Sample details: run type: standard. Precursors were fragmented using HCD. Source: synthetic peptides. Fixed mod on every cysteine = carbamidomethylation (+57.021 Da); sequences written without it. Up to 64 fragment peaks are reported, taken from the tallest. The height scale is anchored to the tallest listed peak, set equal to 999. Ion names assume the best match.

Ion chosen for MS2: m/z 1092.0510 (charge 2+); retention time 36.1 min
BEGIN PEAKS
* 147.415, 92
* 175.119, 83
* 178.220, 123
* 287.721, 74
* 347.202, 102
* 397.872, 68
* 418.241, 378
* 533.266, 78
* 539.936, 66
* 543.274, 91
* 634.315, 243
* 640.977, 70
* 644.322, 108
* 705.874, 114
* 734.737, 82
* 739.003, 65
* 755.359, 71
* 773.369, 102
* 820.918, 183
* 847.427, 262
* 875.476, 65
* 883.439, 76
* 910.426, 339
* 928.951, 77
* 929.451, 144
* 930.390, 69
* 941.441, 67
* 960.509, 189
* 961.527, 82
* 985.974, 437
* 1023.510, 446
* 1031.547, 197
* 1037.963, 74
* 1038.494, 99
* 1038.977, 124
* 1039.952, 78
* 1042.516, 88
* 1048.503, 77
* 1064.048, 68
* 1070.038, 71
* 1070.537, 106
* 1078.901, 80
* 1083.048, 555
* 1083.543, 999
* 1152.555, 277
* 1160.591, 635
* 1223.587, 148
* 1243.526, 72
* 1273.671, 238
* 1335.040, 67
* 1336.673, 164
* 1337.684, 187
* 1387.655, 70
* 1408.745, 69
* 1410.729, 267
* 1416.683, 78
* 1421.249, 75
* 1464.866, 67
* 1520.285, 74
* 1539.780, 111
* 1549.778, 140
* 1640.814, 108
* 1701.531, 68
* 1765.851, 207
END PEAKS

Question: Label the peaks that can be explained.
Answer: 175.119 [y1], 347.202 [y3], 418.241 [y4], 533.266 [y5], 543.274 [b5], 634.315 [y6], 644.322 [b6], 705.874 [y13++], 755.359 [b7-H2O], 773.369 [b7], 820.918 [y15++], 847.427 [y8], 883.439 [b16++], 910.426 [b8], 928.951 [y17++], 929.451 [y17++ isotope], 960.509 [y9], 985.974 [y18++], 1023.510 [b9], 1031.547 [y10], 1042.516 [y19++], 1083.048 [p-H2O++], 1083.543 [p-NH3++], 1152.555 [b10], 1160.591 [y11], 1223.587 [b11], 1273.671 [y12], 1336.673 [b12], 1337.684 [b12 isotope], 1410.729 [y13], 1539.780 [y14], 1549.778 [b14], 1640.814 [y15], 1765.851 [b16]

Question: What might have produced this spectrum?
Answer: VINTDTEHIEALNVTDAATR 99%

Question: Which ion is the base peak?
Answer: m/z 1083.543 is labelled p-NH3++, which refers to the whole peptide after loss of ammonia.

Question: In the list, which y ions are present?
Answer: y1, y3, y4, y5, y6, y8, y9, y10, y11, y12, y13, y14, y15, y17, y18 and y19.

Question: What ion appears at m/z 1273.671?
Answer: The peak at m/z 1273.671 is assigned to y12, which represents the last 12 residues (IEALNVTDAATR), charge 1+.

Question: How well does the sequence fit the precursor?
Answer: Calculated m/z 1092.0506 implies an error of +0.4 ppm.